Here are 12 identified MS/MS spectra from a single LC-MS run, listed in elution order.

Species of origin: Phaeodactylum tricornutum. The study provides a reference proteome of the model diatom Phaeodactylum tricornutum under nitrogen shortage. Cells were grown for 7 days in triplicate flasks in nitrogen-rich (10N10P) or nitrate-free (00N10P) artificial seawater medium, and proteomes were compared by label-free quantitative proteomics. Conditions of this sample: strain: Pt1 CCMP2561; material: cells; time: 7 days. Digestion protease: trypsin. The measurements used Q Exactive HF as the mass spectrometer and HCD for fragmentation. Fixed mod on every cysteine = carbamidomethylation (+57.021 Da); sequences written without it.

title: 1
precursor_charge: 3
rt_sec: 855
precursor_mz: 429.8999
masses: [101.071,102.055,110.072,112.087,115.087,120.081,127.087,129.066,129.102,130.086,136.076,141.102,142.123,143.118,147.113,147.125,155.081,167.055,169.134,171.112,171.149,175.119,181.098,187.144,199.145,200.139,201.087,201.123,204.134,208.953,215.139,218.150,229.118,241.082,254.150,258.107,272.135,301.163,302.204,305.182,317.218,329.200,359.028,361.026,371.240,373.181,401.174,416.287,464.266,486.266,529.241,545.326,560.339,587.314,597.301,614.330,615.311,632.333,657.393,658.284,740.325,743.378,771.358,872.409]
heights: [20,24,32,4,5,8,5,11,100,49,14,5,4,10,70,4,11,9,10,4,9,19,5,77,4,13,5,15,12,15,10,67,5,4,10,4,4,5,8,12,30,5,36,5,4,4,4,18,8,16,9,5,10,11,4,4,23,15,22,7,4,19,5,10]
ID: TIRDEQEVVAK
Confidence: 99%
Ion assignments: {"129.102": "y1-H2O", "187.144": "a2", "147.113": "y1", "218.150": "y2", "130.086": "y1-NH3", "317.218": "y3", "102.055": "imm. E", "615.311": "b5", "101.071": "imm. Q", "416.287": "y4", "486.266": "b4", "201.123": "y2-NH3", "200.139": "y2-H2O", "587.314": "a5", "872.409": "b7", "215.139": "b2", "143.118": "internal VA-CO", "171.149": "internal VV-CO", "529.241": "internal RDEQ", "545.326": "y5", "229.118": "internal EV", "597.301": "b5-H2O", "199.145": "internal VV", "171.112": "internal VA", "112.087": "imm. R-NH3", "371.240": "b3", "258.107": "internal EQ", "272.135": "internal RD"}

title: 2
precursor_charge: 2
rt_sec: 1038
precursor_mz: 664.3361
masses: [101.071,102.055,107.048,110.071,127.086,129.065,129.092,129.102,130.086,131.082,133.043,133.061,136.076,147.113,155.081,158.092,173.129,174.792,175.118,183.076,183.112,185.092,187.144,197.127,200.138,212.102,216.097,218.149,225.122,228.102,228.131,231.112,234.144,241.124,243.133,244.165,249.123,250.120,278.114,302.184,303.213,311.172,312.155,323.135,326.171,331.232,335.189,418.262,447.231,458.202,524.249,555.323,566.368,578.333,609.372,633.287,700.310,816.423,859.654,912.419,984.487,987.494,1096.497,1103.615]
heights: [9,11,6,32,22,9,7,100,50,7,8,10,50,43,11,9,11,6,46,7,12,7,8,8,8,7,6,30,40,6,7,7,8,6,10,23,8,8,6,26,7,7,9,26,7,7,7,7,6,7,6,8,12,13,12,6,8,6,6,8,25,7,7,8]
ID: [Acetyl]-SLTNNNSHSLAK
Confidence: 99%
Ion assignments: {"129.102": "y1-H2O", "130.086": "y1-NH3", "147.113": "y1", "225.122": "b2-H2O", "110.071": "imm. H", "218.149": "y2", "984.487": "y9", "102.055": "a1", "243.133": "b2", "555.323": "y5", "200.138": "y2-H2O", "331.232": "y3", "418.262": "y4", "326.171": "b3-H2O"}

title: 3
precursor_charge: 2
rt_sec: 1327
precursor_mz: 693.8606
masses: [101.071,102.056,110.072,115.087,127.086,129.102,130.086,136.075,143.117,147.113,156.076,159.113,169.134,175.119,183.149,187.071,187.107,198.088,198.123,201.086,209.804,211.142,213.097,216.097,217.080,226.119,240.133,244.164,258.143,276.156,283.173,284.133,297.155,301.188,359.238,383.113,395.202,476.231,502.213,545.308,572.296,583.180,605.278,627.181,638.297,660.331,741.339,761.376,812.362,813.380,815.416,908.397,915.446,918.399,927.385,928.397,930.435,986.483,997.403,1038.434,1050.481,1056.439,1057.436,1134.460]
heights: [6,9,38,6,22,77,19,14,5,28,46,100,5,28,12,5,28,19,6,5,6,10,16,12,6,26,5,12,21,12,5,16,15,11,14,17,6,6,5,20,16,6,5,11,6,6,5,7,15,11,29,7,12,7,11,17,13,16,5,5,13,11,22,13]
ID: ASGLKDPIEAEEK
Confidence: 99%
Ion assignments: {"129.102": "y1-H2O", "815.416": "y7", "147.113": "y1", "258.143": "y2-H2O", "198.088": "b3-H2O", "130.086": "y1-NH3", "572.296": "b6", "930.435": "y8", "276.156": "y2", "216.097": "b3", "102.056": "imm. E", "476.231": "y4", "605.278": "y5"}

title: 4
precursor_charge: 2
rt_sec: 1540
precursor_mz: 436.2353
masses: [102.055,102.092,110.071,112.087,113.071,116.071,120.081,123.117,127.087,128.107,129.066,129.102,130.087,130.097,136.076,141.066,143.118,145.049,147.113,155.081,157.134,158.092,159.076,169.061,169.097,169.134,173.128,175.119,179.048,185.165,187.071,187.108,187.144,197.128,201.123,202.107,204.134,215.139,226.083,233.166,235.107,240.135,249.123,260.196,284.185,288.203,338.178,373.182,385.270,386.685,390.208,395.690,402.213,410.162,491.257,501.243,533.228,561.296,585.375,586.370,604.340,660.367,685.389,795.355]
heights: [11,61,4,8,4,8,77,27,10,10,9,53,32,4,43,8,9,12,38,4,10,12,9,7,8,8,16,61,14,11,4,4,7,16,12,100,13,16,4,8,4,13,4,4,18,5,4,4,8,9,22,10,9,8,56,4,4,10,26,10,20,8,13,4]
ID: [Gln->pyro-Glu]-QGVLTNTR
Confidence: 99%
Ion assignments: {"175.119": "y1", "491.257": "y4", "390.208": "y3", "604.340": "y5", "240.135": "a3", "158.092": "y1-NH3", "141.066": "a2", "112.087": "imm. R-NH3", "169.061": "b2", "373.182": "y3-NH3"}

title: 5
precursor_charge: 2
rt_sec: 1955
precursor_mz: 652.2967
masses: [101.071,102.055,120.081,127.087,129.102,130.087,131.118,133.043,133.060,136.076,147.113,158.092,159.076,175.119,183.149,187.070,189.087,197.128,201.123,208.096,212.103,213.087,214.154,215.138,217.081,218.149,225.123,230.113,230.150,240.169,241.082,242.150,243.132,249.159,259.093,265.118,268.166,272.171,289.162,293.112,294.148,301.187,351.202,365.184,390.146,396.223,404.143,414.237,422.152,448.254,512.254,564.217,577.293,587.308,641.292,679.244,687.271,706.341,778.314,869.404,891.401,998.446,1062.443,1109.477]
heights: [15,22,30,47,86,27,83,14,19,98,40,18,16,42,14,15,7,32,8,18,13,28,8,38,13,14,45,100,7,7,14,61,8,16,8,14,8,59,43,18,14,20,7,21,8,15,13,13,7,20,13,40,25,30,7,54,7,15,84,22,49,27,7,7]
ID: LQEYEEFM[Oxidation]AK
Confidence: 99%
Ion assignments: {"136.076": "imm. Y", "129.102": "y1-H2O", "242.150": "b2", "225.123": "b2-NH3", "147.113": "y1", "120.081": "imm. F", "130.087": "y1-NH3", "998.446": "y8-CH4SO", "577.293": "y5-CH4SO", "102.055": "imm. E", "869.404": "y7-CH4SO", "365.184": "y3", "448.254": "y4-CH4SO", "301.187": "y3-CH4SO", "706.341": "y6-CH4SO", "101.071": "imm. Q", "218.149": "y2", "512.254": "y4", "404.143": "internal EYE-H2O", "201.123": "y2-NH3", "214.154": "a2", "1062.443": "y8", "422.152": "internal EYE", "641.292": "y5"}

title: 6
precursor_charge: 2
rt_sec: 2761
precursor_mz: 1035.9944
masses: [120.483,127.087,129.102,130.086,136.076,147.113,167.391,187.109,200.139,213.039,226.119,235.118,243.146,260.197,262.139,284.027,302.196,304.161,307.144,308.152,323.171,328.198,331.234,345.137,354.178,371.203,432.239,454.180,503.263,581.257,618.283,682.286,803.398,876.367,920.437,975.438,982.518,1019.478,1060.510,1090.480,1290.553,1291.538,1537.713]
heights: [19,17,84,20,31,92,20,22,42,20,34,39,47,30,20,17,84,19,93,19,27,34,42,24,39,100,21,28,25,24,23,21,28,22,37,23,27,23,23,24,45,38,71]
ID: [Acetyl]-SDRETSGTVDAEYSTVALK
Confidence: 90%
Ion assignments: {"147.113": "y1", "129.102": "y1-H2O", "1290.553": "b12", "331.234": "y3", "136.076": "imm. Y", "260.197": "y2", "581.257": "b11^2+", "1090.480": "b10", "975.438": "b9", "876.367": "b8", "130.086": "y1-NH3"}

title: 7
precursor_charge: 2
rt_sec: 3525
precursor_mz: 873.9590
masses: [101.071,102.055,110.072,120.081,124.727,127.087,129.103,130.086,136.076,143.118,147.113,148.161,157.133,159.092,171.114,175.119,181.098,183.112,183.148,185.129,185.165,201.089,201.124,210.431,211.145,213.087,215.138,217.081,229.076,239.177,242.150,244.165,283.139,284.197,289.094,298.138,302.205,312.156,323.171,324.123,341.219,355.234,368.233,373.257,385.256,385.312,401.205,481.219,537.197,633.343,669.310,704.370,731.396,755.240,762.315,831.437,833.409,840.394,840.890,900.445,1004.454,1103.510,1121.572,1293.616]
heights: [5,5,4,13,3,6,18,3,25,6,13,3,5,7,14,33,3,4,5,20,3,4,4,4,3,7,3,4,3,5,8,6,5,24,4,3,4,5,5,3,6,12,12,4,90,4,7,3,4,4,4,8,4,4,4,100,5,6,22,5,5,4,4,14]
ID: IAVAVGDASTETAVDSLK
Confidence: 90%
Ion assignments: {"284.197": "b3", "185.129": "b2", "129.103": "y1-H2O", "1293.616": "y13", "147.113": "y1", "355.234": "b4", "157.133": "a2", "102.055": "imm. E", "1121.572": "y11", "130.086": "y1-NH3"}

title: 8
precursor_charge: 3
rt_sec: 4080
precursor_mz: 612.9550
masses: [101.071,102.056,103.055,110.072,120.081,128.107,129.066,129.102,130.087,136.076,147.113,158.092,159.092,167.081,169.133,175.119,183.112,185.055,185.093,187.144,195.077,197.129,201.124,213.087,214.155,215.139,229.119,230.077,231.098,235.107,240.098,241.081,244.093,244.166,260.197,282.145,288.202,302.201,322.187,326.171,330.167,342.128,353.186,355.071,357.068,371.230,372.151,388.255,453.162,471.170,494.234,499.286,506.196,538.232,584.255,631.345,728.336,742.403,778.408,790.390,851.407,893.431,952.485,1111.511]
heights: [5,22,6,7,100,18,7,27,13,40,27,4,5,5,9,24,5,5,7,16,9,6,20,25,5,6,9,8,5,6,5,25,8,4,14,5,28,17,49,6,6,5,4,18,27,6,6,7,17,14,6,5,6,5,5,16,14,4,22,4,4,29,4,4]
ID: EEETLDNLDFNEQLK
Confidence: 90%
Ion assignments: {"120.081": "imm. F", "893.431": "y7", "129.102": "y1-H2O", "147.113": "y1", "241.081": "b2-H2O", "778.408": "y6", "102.056": "a1", "631.345": "y5", "260.197": "y2", "471.170": "b4-H2O", "130.087": "y1-NH3", "388.255": "y3", "371.230": "y3-NH3", "330.167": "internal TLD", "372.151": "internal NEQ", "499.286": "y4-H2O", "584.255": "b5-H2O", "231.098": "a2", "101.071": "imm. Q"}

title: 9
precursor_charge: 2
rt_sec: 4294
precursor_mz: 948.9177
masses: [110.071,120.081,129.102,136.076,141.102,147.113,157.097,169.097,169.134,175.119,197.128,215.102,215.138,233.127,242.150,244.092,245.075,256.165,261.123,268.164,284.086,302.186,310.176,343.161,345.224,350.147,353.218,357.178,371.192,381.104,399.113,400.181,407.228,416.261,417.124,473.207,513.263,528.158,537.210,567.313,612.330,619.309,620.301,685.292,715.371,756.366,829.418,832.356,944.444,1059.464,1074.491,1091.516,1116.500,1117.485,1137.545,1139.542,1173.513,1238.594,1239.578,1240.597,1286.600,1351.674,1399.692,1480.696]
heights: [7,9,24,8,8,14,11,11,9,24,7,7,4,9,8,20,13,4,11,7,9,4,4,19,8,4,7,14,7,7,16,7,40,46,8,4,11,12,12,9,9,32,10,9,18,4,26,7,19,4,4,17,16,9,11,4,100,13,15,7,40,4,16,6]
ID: EGDDELFSFTHPDPYK
Confidence: 98%
Ion assignments: {"407.228": "y3", "619.309": "y5", "129.102": "y1-H2O", "1091.516": "y9", "399.113": "b4-H2O", "147.113": "y1", "1238.594": "y10", "528.158": "b5-H2O", "120.081": "imm. F", "284.086": "b3-H2O", "417.124": "b4", "136.076": "imm. Y", "110.071": "imm. H", "1480.696": "y12", "756.366": "y6", "1074.491": "y9-NH3", "310.176": "y2", "350.147": "internal HPD", "1351.674": "y11"}

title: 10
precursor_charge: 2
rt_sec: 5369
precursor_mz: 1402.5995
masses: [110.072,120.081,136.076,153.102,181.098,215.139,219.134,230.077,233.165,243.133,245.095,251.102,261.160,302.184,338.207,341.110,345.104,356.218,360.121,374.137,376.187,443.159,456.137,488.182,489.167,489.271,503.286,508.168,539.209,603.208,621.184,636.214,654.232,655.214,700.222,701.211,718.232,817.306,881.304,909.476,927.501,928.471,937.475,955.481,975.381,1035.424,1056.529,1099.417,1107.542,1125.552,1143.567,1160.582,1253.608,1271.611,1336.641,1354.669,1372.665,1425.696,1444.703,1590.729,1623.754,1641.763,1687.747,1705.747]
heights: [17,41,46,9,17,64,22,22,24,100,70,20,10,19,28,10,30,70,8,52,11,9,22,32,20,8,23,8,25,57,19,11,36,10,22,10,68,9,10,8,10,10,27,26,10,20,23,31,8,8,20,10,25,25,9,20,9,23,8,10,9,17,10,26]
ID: ELLFLDSHTSQTAM[Oxidation]DPM[Oxidation]ENDDYSI
Confidence: 90%
Ion assignments: {"243.133": "b2", "356.218": "b3", "245.095": "internal PM[Oxidation]", "718.232": "internal PM[Oxidation]ENDD", "215.139": "a2", "603.208": "internal PM[Oxidation]END", "374.137": "internal PM[Oxidation]E", "136.076": "imm. Y", "120.081": "imm. F", "1099.417": "y9", "345.104": "internal NDD", "338.207": "b3-H2O", "937.475": "b8-H2O", "1705.747": "b15", "955.481": "b8", "1253.608": "b11-H2O", "1271.611": "b11", "233.165": "internal LF-CO", "1056.529": "b9", "1425.696": "b13-H2O", "503.286": "b4", "230.077": "internal ND", "219.134": "y2", "1035.424": "y9-CH4SO", "1354.669": "b12-H2O", "1143.567": "b10", "251.102": "internal YS", "1641.763": "b15-CH4SO", "110.072": "imm. H", "376.187": "internal FLD", "261.160": "internal LF", "1590.729": "b14", "1687.747": "b15-H2O", "1372.665": "b12", "1125.552": "b10-H2O", "489.271": "internal LFLD", "360.121": "internal M[Oxidation]DP"}

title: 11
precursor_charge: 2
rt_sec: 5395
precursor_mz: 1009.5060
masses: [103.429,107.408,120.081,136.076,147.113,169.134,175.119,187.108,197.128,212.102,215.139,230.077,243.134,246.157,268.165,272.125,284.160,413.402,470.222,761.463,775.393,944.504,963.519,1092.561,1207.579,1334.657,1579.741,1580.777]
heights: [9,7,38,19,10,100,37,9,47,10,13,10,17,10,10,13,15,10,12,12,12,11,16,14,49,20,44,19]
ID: LEPVSGEVDESDLAFLAAR
Confidence: 90%
Ion assignments: {"169.134": "internal PV-CO", "1207.579": "y11", "197.128": "internal PV", "1579.741": "y15", "120.081": "imm. F", "175.119": "y1", "243.134": "b2", "963.519": "y9", "284.160": "internal PVS", "1092.561": "y10", "215.139": "a2", "761.463": "y7", "470.222": "internal PVSGE", "246.157": "y2", "187.108": "internal VS"}

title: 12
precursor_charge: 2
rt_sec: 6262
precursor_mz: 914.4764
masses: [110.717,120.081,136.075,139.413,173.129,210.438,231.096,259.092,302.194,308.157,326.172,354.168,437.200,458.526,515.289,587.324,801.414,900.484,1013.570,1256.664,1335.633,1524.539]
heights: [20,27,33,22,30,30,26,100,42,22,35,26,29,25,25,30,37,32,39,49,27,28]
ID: EEITVDQLVDVIQGNR
Confidence: 90%
Ion assignments: {"259.092": "b2", "1256.664": "y11", "1013.570": "y9", "801.414": "y7", "900.484": "y8", "587.324": "y5", "231.096": "a2", "354.168": "b3-H2O"}